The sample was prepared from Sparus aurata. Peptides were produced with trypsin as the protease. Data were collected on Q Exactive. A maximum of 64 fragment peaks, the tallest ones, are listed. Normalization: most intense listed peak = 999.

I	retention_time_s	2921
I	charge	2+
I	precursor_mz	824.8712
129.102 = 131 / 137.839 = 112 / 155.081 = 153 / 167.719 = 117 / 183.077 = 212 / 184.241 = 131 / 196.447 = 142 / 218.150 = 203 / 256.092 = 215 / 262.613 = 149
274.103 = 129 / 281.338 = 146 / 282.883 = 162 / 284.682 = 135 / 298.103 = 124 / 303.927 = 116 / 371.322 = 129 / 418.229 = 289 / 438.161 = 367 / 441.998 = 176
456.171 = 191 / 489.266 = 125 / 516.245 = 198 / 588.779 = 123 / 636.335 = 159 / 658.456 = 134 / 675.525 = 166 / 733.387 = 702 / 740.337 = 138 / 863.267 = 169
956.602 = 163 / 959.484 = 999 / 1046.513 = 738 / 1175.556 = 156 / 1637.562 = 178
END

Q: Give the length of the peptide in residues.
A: The peptide has 16 residues.

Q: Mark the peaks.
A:
218.150  y2 +AK
418.229  y4 +AE
489.266  y5 +A
636.335  y6 +F
733.387  y7 +P
959.484  y9 +PE
1046.513  y10 +S
1175.556  y11 +E
129.102  y1-H2O
183.077  b2-H2O
298.103  b3-H2O
456.171  b5-H2O
256.092  int(DGT-H2O)
274.103  int(DGT)
516.245  int(PFAAE)

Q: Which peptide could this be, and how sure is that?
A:
  EADGTESPEPFAAEAK (prob. 0.99)

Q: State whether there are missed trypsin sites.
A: No missed sites.